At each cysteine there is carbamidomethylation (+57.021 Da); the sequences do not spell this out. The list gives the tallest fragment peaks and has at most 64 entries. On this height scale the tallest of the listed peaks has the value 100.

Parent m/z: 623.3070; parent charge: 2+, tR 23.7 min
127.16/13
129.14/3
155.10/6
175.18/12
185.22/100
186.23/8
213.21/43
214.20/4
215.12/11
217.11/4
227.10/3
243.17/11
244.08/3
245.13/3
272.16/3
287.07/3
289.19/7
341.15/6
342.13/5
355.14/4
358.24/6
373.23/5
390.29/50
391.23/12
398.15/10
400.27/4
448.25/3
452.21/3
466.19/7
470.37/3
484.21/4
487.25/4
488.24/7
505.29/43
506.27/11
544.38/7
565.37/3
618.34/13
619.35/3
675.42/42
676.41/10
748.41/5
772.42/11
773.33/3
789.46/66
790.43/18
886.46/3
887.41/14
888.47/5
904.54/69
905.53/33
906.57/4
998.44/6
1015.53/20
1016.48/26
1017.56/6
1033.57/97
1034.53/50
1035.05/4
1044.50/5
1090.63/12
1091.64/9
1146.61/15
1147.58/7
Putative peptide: VLEDNGLDTNR
Chance of being right: 0.99
Modifications: none | Calculated mass: 1244.5997 Da | Matched intensity: 82% | Bonds covered: 10 of 10 | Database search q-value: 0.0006 | Protein: rRNA adenine N(6)-methyltransferase (CHLRE_01g042900v5, A0A2K3E7J2) | Protein positions: 351-361 | Organism: Chlamydomonas reinhardtii | Order not shown by the fragments: none
Explained peaks:
175.18  y1
185.22  a2
213.21  b2
272.16  y2-NH3
289.19  y2
373.23  y3-NH3
390.29  y3
391.23  y3+i
487.25  y4-H2O
488.24  y4-NH3
505.29  y4
506.27  y4+i
618.34  y5
619.35  y5+i
675.42  y6
676.41  y6+i
772.42  y7-NH3
773.33  y7-NH3+i
789.46  y7
790.43  y7+i
886.46  y8-H2O
887.41  y8-NH3
888.47  y8-NH3+i
904.54  y8
905.53  y8+i
1015.53  y9-H2O
1016.48  y9-NH3
1017.56  y9-NH3+i
1033.57  y9
1034.53  y9+i
1146.61  y10
1147.58  y10+i

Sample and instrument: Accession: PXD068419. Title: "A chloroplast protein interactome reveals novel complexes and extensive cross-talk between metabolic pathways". Sample: Chlamydomonas reinhardtii. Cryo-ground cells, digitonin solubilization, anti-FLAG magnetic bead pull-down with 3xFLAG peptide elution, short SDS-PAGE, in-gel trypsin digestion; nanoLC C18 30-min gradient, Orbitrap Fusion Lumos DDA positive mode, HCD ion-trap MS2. The sample: material: cells; genotype: expressing Venus-3xFLAG-tagged chloroplast protein; treatment: anti-FLAG affinity purification; medium: TP medium, air bubbling, 150 umol photons m-2 s-1 light; extract: FLAG pull-down eluate, in-gel tryptic digest. Proteins were digested with trypsin. Note that the instrument was Orbitrap Fusion Lumos. Expect fragment mass errors of up to 0.5 m/z.